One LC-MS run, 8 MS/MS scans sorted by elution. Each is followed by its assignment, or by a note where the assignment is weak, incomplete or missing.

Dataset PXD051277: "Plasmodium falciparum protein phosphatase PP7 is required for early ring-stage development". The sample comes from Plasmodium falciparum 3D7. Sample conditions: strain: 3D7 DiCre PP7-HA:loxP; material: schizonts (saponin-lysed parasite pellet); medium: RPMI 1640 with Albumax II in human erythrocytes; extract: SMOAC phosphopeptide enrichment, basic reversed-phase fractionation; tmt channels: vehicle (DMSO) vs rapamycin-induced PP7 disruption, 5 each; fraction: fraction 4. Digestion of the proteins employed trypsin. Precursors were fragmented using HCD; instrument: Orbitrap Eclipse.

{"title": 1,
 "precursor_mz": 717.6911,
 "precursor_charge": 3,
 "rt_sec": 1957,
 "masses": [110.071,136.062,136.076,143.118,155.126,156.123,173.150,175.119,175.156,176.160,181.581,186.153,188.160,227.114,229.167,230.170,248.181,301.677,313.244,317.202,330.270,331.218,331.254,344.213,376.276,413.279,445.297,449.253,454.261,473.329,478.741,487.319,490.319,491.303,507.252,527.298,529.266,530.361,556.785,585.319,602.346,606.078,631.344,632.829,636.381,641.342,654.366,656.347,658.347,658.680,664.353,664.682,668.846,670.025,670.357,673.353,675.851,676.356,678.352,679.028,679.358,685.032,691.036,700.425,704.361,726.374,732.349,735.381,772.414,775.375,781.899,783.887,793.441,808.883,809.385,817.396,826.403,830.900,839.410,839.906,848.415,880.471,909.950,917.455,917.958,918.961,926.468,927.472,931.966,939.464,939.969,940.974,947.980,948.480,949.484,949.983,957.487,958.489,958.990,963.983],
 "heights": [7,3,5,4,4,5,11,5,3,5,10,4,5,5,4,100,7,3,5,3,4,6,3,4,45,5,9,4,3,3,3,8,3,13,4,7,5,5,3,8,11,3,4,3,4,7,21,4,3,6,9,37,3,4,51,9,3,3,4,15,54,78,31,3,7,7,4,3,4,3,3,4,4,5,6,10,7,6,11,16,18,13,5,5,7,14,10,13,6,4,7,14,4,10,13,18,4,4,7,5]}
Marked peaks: 376.276 = y(1) +K[TMT6plex]; 491.303 = y(2) +D; 654.366 = y(3) +Y; 449.253 = y(5)++ +SR; 527.298 = y(7)++ +GV; 641.342 = y(9)++ +NN; 331.218 = b(1) +[TMT6plex]-T; 487.319 = b(2) +R; 602.346 = b(3) +D; 301.677 = b(3)++; 793.441 = y(4)-NH3; 880.471 = y(5)-NH3; 632.829 = y(9)-NH3++; 675.851 = y(10)-H3PO4++; 726.374 = y(11)-H3PO4++; 783.887 = y(12)-H3PO4++; 585.319 = b(3)-NH3; 772.414 = b(5)-H3PO4; 529.266 = b(8)-H3PO4++; 781.899 = b(12)-H3PO4++; 839.410 = b(13)-H3PO4++; 685.032 = p-H3PO4+++; 136.076 = imm. Y; 230.170 = intact tag; 676.356 = y(10)-H3PO4++ M+1; 839.906 = b(13)-H3PO4++ M+1
First choice: [TMT6plex]-TRDTS[Phospho]NNGVSRYDK[TMT6plex]
Confidence in the match: good
Lower-ranked matches: [TMT6plex]-TRDT[Phospho]SNNGVSRYDK[TMT6plex] - speculative
The peaks do not settle the modification site.
Explained intensity: 40%
From protein: Uncharacterized protein (PF3D7_1207000, Q8I5X5)
Organism: Plasmodium falciparum
Observed mass: 2150.051 Da
Residues whose order the peaks leave open: T4-S5, G8-V9, S10-R11

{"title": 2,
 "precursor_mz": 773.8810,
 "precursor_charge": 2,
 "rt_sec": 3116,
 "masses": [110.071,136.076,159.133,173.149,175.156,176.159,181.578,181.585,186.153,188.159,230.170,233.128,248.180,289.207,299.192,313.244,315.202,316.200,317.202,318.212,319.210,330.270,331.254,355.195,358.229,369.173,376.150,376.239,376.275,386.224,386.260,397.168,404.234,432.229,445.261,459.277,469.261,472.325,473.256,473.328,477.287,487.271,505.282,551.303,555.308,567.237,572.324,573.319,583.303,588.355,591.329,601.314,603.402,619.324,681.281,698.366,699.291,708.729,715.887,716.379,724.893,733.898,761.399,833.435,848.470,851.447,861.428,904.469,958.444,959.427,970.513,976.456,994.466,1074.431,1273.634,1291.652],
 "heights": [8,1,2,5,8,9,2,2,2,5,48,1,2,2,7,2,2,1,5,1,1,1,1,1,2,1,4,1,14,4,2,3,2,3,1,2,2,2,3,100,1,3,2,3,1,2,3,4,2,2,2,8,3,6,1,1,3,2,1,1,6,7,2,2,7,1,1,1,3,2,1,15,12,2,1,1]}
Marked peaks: 376.275 = y(1) +K[TMT6plex]; 473.328 = y(2) +P; 588.355 = y(3) +D; 848.470 = y(5) +PY; 317.202 = b(1) +[TMT6plex]-S; 404.234 = b(2) +S; 699.291 = b(4) +T[Phospho]N; 1074.431 = b(7) +PYD; 386.224 = b(2)-H2O; 487.271 = b(3)-H3PO4; 567.237 = b(3)-H2O; 601.314 = b(4)-H3PO4; 681.281 = b(4)-H2O; 698.366 = b(5)-H3PO4; 861.428 = b(6)-H3PO4; 976.456 = b(7)-H3PO4; 289.207 = a(1); 376.239 = a(2); 724.893 = p-H3PO4++; 376.150 = int. PYD; 136.076 = imm. Y; 230.170 = intact tag
First choice: [TMT6plex]-SST[Phospho]NPYDPK[TMT6plex]
Confidence in the match: tentative
Lower-ranked matches: [TMT6plex]-SS[Phospho]TNPYDPK[TMT6plex] - speculative; [TMT6plex]-S[Phospho]STNPYDPK[TMT6plex] - speculative
The peaks do not settle the modification site.
From protein: Pre-mRNA-splicing helicase BRR2, putative (PF3D7_0422500, Q8IFP1)
Organism: Plasmodium falciparum
Observed mass: 1545.747 Da

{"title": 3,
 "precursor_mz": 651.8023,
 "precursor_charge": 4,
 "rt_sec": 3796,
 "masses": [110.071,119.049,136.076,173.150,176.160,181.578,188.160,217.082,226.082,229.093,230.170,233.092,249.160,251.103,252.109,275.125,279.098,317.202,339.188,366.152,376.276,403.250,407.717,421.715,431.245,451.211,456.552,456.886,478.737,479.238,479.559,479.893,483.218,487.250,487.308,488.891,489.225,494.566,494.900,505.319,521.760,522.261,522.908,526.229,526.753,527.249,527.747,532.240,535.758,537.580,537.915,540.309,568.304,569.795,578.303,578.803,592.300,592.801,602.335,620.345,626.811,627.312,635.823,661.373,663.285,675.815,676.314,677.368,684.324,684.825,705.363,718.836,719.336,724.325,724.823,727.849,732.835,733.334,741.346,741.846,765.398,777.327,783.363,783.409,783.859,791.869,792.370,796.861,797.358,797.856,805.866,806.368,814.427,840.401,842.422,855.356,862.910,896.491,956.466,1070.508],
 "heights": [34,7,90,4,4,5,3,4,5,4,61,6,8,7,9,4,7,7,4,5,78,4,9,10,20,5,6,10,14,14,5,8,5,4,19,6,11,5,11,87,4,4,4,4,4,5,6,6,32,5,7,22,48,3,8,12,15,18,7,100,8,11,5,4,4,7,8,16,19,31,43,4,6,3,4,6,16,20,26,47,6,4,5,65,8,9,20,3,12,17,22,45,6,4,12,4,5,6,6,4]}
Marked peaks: 376.276 = y(1) +K[TMT6plex]; 505.319 = y(2) +E; 620.345 = y(3) +D; 783.409 = y(4) +Y; 896.491 = y(5) +L; 317.202 = b(1) +[TMT6plex]-S; 431.245 = b(2) +N; 568.304 = b(3) +H; 705.363 = b(4) +H; 842.422 = b(5) +H; 421.715 = b(5)++; 956.466 = b(6) +N; 478.737 = b(6)++; 1070.508 = b(7) +N; 535.758 = b(7)++; 592.300 = b(8)++ +I; 487.308 = y(2)-H2O; 602.335 = y(3)-H2O; 765.398 = y(4)-H2O; 526.753 = b(7)-H2O++; 527.249 = b(7)-NH3++; 626.811 = b(9)-H3PO4++; 684.324 = b(10)-H3PO4++; 741.346 = b(11)-H3PO4++; 805.866 = b(12)-H3PO4++; 403.250 = a(2); 540.309 = a(3); 677.368 = a(4); 814.427 = a(5); 627.312 = p-H3PO4++++; 229.093 = int. NN; 251.103 = int. YD-CO; 252.109 = int. NH; 275.125 = int. HH; 279.098 = int. YD; 366.152 = int. HNN; 479.238 = int. HNNI; 526.229 = int. NHHH; 110.071 = imm. H; 136.076 = imm. Y; 230.170 = intact tag; 527.747 = b(7)-NH3++ M+1; 592.801 = b(8)++ M+1; 684.825 = b(10)-H3PO4++ M+1
First choice: [TMT6plex]-SNHHHNNIS[Phospho]DNELYDEK[TMT6plex]
Confidence in the match: firm
Explained intensity: 69%
From protein: Phospholipid-transporting ATPase, putative (PF3D7_1223400, Q8I5I3)
Organism: Plasmodium falciparum
Observed mass: 2603.180 Da
Residues whose order the peaks leave open: S9-E12

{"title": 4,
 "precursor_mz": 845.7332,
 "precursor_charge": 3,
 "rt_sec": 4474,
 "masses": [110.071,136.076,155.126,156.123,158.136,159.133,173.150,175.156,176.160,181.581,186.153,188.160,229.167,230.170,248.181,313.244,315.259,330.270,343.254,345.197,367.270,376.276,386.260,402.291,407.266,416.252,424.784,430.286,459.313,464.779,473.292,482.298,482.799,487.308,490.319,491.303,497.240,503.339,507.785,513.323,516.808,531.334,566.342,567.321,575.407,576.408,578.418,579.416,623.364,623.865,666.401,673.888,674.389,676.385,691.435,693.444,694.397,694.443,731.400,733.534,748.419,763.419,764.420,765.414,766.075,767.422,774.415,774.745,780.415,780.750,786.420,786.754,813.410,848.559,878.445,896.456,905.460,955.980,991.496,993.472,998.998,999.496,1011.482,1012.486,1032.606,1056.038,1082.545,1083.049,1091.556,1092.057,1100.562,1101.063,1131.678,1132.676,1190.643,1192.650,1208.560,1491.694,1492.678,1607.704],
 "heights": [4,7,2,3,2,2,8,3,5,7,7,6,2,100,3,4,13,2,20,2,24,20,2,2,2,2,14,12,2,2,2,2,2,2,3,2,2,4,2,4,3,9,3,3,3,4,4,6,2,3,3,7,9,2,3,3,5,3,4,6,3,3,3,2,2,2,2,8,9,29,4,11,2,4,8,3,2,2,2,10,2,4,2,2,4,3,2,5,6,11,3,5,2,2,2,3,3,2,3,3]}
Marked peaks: 376.276 = y(1) +K[TMT6plex]; 733.534 = y(2) +K[TMT6plex]; 367.270 = y(2)++; 848.559 = y(3) +D; 424.784 = y(3)++; 482.298 = y(4)++ +D; 343.254 = b(1) +[TMT6plex]-L; 430.286 = b(2) +S; 531.334 = b(3) +T; 694.397 = b(4) +Y; 473.292 = y(4)-H2O++; 1032.606 = y(5)-H3PO4; 516.808 = y(5)-H3PO4++; 1131.678 = y(6)-H3PO4; 566.342 = y(6)-H3PO4++; 623.364 = y(7)-H3PO4++; 673.888 = y(8)-H3PO4++; 731.400 = y(9)-H3PO4++; 513.323 = b(3)-H2O; 676.385 = b(4)-H2O; 763.419 = b(5)-H3PO4; 878.445 = b(6)-H3PO4; 993.472 = b(7)-H3PO4; 1208.560 = b(9)-H3PO4; 315.259 = a(1); 402.291 = a(2); 503.339 = a(3); 666.401 = a(4); 136.076 = imm. Y; 230.170 = intact tag; 482.799 = y(4)++ M+1; 674.389 = y(8)-H3PO4++ M+1; 1132.676 = y(6)-H3PO4 M+1
First choice: [TMT6plex]-LSTYS[Phospho]DDTNVS[Phospho]DDK[TMT6plex]K[TMT6plex]
Confidence in the match: good
Explained intensity: 55%
From protein: Uncharacterized protein (PF3D7_0704000, C0H4K3)
Organism: Plasmodium falciparum
Observed mass: 2534.178 Da
Residues whose order the peaks leave open: S5-S11

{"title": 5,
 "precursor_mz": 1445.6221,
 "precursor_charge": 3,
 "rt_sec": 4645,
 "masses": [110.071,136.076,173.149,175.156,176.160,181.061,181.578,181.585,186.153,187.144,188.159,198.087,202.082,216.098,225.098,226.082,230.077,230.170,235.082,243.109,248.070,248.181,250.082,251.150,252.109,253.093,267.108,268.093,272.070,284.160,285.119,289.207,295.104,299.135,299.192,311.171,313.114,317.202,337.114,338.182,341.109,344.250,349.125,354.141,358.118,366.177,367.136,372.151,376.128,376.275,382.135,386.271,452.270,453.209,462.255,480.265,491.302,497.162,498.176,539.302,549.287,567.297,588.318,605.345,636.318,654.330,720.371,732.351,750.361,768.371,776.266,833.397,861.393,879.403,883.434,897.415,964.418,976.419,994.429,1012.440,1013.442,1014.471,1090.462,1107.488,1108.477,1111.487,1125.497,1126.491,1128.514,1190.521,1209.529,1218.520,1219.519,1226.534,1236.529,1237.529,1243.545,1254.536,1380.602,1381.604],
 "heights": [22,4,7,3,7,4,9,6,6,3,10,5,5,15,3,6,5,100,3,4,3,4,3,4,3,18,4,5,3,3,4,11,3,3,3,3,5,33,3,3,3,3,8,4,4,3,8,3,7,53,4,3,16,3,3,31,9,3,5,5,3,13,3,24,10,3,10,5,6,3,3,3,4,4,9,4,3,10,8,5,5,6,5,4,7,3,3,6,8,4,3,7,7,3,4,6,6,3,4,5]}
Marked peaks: 376.275 = y(1) +K[TMT6plex]; 491.302 = y(2) +D; 605.345 = y(3) +N; 720.371 = y(4) +D; 883.434 = y(5) +Y; 1014.471 = y(6) +M; 1128.514 = y(7) +N; 1243.545 = y(8) +D; 1380.602 = y(9) +H; 317.202 = b(1) +[TMT6plex]-S; 480.265 = b(2) +Y; 567.297 = b(3) +S; 654.330 = b(4) +S; 768.371 = b(5) +N; 897.415 = b(6) +E; 1012.440 = b(7) +D; 1126.491 = b(8) +N; 1254.536 = b(9) +Q; 588.318 = y(3)-NH3; 1111.487 = y(7)-NH3; 462.255 = b(2)-H2O; 549.287 = b(3)-H2O; 636.318 = b(4)-H2O; 750.361 = b(5)-H2O; 879.403 = b(6)-H2O; 994.429 = b(7)-H2O; 1108.477 = b(8)-H2O; 1236.529 = b(9)-H2O; 289.207 = a(1); 452.270 = a(2); 539.302 = a(3); 198.087 = int. SQ-H2O; 202.082 = int. SN; 216.098 = int. SQ; 225.098 = int. HD-CO; 230.077 = int. DN; 243.109 = int. NQ; 248.070 = int. C[Carbamidomethyl]S; 251.150 = int. IH; 253.093 = int. HD; 338.182 = int. SIH; 358.118 = int. QC[Carbamidomethyl]S-H2O; 366.177 = int. IHD; 367.136 = int. HDN; 376.128 = int. QC[Carbamidomethyl]S; 453.209 = int. SIHD; 498.176 = int. HDNM; 110.071 = imm. H; 136.076 = imm. Y; 230.170 = intact tag; 1013.442 = b(7) M+1; 1237.529 = b(9)-H2O M+1; 1381.604 = y(9) M+1
First choice: [TMT6plex]-SYSSNEDNQIS[Phospho]QC[Carbamidomethyl]SQNSSTNTLSIHDNMYDNDK[TMT6plex]
Confidence in the match: speculative
Lower-ranked matches: [TMT6plex]-SYSSNEDNQISQC[Carbamidomethyl]SQNSSTNTLS[Phospho]IHDNMYDNDK[TMT6plex] - speculative; [TMT6plex]-SYSSNEDNQISQC[Carbamidomethyl]SQNSS[Phospho]TNTLSIHDNMYDNDK[TMT6plex] - speculative; [TMT6plex]-SYSSNEDNQISQC[Carbamidomethyl]SQNS[Phospho]STNTLSIHDNMYDNDK[TMT6plex] - speculative
The peaks do not settle the modification site.
Observed mass: 4333.844 Da

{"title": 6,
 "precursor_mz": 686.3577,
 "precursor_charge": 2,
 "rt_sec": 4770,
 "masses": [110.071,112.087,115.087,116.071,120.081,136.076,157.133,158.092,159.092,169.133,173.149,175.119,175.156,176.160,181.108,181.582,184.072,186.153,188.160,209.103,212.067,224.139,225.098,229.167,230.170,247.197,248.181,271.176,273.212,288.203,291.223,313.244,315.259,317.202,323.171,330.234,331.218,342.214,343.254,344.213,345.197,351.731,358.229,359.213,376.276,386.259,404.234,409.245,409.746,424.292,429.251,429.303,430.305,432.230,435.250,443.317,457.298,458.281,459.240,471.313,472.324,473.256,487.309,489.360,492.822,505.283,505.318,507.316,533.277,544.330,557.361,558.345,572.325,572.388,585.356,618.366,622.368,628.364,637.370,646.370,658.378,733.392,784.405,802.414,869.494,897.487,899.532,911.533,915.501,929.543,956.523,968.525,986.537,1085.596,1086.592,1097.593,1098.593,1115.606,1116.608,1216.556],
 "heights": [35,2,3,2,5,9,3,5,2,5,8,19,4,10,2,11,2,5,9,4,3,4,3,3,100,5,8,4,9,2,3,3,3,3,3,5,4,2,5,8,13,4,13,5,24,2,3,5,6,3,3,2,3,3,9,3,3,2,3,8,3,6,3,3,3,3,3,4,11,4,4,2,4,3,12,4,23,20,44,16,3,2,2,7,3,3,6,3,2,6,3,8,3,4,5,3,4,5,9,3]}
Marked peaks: 175.119 = y(1) +R; 288.203 = y(2) +I; 472.324 = y(4) +IA; 345.197 = b(1) +[TMT6plex]-D; 432.230 = b(2) +S; 533.277 = b(3) +T; 733.392 = b(5) +LS; 158.092 = y(1)-NH3; 271.176 = y(2)-NH3; 342.214 = y(3)-NH3; 929.543 = y(9)-H3PO4; 802.414 = b(6)-H3PO4; 915.501 = b(7)-H3PO4; 986.537 = b(8)-H3PO4; 317.202 = a(1); 404.234 = a(2); 505.283 = a(3); 637.370 = p-H3PO4++; 112.087 = imm. R-NH3; 230.170 = intact tag
First choice: [TMT6plex]-DSTLSS[Phospho]IAIR
Confidence in the match: tentative
Lower-ranked matches: [TMT6plex]-DSTLS[Phospho]SIAIR - speculative
The peaks do not settle the modification site.
From protein: Uncharacterized protein (PF3D7_1327300, A0A5K1K8E0)
Organism: Plasmodium falciparum
Observed mass: 1370.701 Da

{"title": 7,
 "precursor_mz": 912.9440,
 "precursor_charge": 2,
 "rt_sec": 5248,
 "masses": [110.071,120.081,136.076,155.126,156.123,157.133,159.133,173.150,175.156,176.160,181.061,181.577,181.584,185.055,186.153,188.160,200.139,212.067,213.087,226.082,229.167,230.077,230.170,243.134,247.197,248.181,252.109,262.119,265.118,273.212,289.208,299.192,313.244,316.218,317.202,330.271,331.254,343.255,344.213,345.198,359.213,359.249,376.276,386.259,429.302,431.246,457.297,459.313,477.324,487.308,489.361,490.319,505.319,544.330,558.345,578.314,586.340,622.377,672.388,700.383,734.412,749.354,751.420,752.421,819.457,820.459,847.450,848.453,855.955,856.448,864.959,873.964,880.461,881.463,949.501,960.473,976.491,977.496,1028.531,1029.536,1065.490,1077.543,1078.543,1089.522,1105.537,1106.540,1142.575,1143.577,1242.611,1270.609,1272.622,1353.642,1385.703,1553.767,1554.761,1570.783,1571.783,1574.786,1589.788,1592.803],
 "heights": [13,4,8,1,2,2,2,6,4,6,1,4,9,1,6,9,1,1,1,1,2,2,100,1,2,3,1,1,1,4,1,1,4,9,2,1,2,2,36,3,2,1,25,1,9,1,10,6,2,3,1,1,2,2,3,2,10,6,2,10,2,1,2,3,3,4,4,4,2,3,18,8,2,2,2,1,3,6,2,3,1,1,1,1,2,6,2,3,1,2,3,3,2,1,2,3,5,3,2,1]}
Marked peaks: 376.276 = y(1) +K[TMT6plex]; 344.213 = b(1) +[TMT6plex]-N; 457.297 = b(2) +I; 586.340 = b(3) +E; 700.383 = b(4) +N; 847.450 = b(5) +F; 976.491 = b(6) +E; 1105.537 = b(7) +E; 359.249 = y(1)-NH3; 459.313 = y(2)-H3PO4; 622.377 = y(3)-H3PO4; 751.420 = y(4)-H3PO4; 880.461 = y(5)-H3PO4; 1270.609 = y(8)-H3PO4; 316.218 = a(1); 429.302 = a(2); 558.345 = a(3); 672.388 = a(4); 819.457 = a(5); 1077.543 = a(7); 120.081 = imm. F; 136.076 = imm. Y; 230.170 = intact tag; 1078.543 = a(7) M+1
First choice: [TMT6plex]-NIENFEEYT[Phospho]K[TMT6plex]
Confidence in the match: firm
Explained intensity: 54%
From protein: phosphoinositide 5-phosphatase (PF3D7_0705500, Q8IC15)
Organism: Plasmodium falciparum
Observed mass: 1823.873 Da
Residues whose order the peaks leave open: Y8-T9

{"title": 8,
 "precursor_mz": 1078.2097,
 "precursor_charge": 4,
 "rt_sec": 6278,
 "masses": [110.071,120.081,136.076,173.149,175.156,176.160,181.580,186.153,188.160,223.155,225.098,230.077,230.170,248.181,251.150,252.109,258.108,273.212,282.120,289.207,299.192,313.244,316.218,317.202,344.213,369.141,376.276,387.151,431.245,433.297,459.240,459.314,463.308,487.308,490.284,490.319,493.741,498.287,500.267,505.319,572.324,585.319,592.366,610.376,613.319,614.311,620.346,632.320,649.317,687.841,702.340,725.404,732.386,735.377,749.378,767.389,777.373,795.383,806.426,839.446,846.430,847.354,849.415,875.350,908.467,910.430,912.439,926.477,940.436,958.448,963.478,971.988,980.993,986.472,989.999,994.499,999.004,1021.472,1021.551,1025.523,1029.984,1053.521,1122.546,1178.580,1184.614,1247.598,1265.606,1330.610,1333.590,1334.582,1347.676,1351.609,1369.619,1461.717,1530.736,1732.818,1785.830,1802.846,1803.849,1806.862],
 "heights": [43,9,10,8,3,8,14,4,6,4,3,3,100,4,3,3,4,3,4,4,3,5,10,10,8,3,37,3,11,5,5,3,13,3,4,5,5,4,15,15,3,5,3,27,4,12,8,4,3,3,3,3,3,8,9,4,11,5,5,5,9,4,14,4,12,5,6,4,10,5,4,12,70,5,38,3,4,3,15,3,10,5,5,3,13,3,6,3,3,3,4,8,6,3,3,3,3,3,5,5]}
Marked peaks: 376.276 = y(1) +K[TMT6plex]; 505.319 = y(2) +E; 620.346 = y(3) +D; 735.377 = y(4) +D; 849.415 = y(5) +N; 986.472 = y(6) +H; 493.741 = y(6)++; 1351.609 = y(9) +DSY; 344.213 = b(1) +[TMT6plex]-N; 649.317 = b(4) +M[Oxidation]AS; 910.430 = b(6) +FN; 487.308 = y(2)-H2O; 1333.590 = y(9)-H2O; 1334.582 = y(9)-NH3; 498.287 = b(3)-CH4SO; 585.319 = b(4)-CH4SO; 732.386 = b(5)-CH4SO; 846.430 = b(6)-CH4SO; 1178.580 = b(9)-CH4SO; 316.218 = a(1); 369.141 = int. EEQ-H2O; 387.151 = int. EEQ; 110.071 = imm. H; 120.081 = imm. F; 136.076 = imm. Y; 230.170 = intact tag
First choice: [TMT6plex]-NM[Oxidation]ASFNFQGS[Phospho]HIEEQILDDNNDNDSYHNDDEK[TMT6plex]
Confidence in the match: fair
Lower-ranked matches: [TMT6plex]-NM[Oxidation]ASFNFQGSHIEEQILDDNNDNDS[Phospho]YHNDDEK[TMT6plex] - speculative
The peaks do not settle the modification site.
From protein: Zinc finger protein, putative (PF3D7_1458600, Q8IKP5)
Organism: Plasmodium falciparum
Observed mass: 4308.810 Da